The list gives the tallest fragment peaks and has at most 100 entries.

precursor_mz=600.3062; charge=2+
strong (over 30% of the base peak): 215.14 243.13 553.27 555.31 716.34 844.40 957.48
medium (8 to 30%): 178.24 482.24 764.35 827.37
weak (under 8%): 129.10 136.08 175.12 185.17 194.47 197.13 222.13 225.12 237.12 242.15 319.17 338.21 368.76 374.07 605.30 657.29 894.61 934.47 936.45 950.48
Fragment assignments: 716.34: y6 | 844.40: y7 | 553.27: y5 | 957.48: y8 | 215.14: a2 | 243.13: b2 | 827.37: y7-NH3 | 482.24: y4 | 242.15: internal LQ | 338.21: b3-H2O | 319.17: y3 | 225.12: b2-H2O | 175.12: y1 | 136.08: immonium Y
Assignment: ELLQYAYSGR (high)
PTMs: none
Formula: C54H82N14O17
Precursor mass error: -0.3 ppm
Bond coverage: 7 of 9
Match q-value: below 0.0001
Protein match: Kelch-like protein diablo (LOC113493712, A0A7E5VGR5)
Protein positions: 102-111

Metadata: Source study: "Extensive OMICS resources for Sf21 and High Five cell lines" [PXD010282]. The study covers Spodoptera frugiperda and Trichoplusia ni. Experimental condition: strain: High Five; material: cells; extract: tryptic peptides, high pH reversed-phase prefractionated; method: MaxQuant Andromeda peak list, HCD FTMS. Protein cleavage by trypsin. Peaks come from MaxQuant's processed lists, in which most multiply charged fragments are given as 1+.